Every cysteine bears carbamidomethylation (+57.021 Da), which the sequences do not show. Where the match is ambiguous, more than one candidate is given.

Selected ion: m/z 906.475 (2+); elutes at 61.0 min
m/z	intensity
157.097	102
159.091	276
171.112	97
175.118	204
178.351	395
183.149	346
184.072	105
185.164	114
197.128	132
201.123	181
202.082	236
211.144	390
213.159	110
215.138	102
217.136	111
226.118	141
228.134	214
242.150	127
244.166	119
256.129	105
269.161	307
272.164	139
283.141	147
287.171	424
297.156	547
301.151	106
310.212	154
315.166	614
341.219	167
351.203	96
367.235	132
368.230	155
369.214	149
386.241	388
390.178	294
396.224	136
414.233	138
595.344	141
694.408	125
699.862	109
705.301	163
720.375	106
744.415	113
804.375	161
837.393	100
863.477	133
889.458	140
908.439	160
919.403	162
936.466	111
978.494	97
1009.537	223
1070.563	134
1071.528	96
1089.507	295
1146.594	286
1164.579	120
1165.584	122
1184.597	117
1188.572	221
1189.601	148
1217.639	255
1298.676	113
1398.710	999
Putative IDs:
#1 GGSLVPLVGIDVWEHAY: confident
Backbone bonds with an ion: 9 of 16
Measured neutral mass: 1810.935 Da
Specificity: one end was not made by the enzyme
Order not fixed by the main ion series: G1-S3, P6-L7, G9-I10, W13-E14, H15-Y17
Peak assignments: 1398.710 is y(12)+, 315.166 is b(4)+, 297.156 is b(4)-H2O+, 287.171 is a(4)+, 386.241 is a(5)+, 1089.507 is y(9)+, 390.178 is y(3)+, 159.091 is imm W, 202.082 is b(3)+, 1188.572 is y(10)+, 705.301 is y(5)+, 919.403 is y(7)+, 804.375 is y(6)+, 310.212 is internal-LVP, 595.344 is internal-PLVGID, 414.233 is b(5)+, 396.224 is b(5)-H2O+, 367.235 is internal-PLVG, 699.862 is y(12)++, 184.072 is b(3)-H2O+

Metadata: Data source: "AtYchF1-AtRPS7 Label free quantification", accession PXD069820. The sample was prepared from Arabidopsis thaliana. Protein digestion was performed with trypsin. Run on Orbitrap Fusion Lumos, fragmented with HCD.